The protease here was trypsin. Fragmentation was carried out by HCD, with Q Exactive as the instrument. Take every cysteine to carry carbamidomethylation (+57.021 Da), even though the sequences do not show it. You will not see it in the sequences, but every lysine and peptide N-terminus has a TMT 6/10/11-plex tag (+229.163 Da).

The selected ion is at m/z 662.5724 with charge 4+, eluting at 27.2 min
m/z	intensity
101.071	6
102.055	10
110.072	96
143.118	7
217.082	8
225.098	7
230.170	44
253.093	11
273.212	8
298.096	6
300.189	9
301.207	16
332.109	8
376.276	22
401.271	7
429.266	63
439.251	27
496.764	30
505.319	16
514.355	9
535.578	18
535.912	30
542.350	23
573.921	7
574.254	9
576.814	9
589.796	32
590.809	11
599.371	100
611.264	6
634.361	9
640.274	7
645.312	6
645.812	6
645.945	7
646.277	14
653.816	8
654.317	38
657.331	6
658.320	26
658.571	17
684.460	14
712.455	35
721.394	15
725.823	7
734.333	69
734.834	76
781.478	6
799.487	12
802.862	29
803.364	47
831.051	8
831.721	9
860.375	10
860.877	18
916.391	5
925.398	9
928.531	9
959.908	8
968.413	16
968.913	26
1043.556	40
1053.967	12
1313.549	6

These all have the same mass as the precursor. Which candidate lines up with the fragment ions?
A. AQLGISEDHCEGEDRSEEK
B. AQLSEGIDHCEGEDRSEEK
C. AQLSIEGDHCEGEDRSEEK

Answer: A
Matched b and y ions per candidate: 24 for A, 19 for B and 19 for C.

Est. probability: 99%
Interpreted peaks: 599.371 [b4], 110.072 [imm(H)], 734.834 [y10^2+ M+1], 734.333 [y10^2+], 429.266 [b2], 803.364 [y11^2+ M+1], 230.170 [whole tag], 1043.556 [b8], 654.317 [y9^2+], 712.455 [b5], 589.796 [y8^2+], 535.912 [y11^3+ M+1], 496.764 [y6^2+], 802.862 [y11^2+], 439.251 [y5^2+], 968.913 [y14^2+ M+1], 658.320 [precursor-17^4+], 542.350 [b3], 376.276 [y1], 535.578 [y11^3+], 860.877 [y12^2+ M+1], 658.571 [precursor-17^4+ M+1], 505.319 [y2], 301.207 [b1], 968.413 [y14^2+], 721.394 [y4], 684.460 [a5], 646.277 [y14^3+ M+1], 799.487 [b6], 253.093 [internal DH], 590.809 [b9^2+], 860.375 [y12^2+], 102.055 [imm(E)], 514.355 [a3], 634.361 [y3], 928.531 [b7], 574.254 [y12^3+ M+1], 332.109 [internal SED], 217.082 [internal SE], 959.908 [y14-17^2+], 273.212 [a1], 225.098 [internal DH-28], 645.945 [y14^3+], 573.921 [y12^3+], 401.271 [a2], 725.823 [y10-17^2+], 645.812 [y9-18^2+ M+1], 298.096 [internal HC], 781.478 [b6-18], 101.071 [imm(Q)], 645.312 [y9-18^2+], 916.391 [y13-17^2+]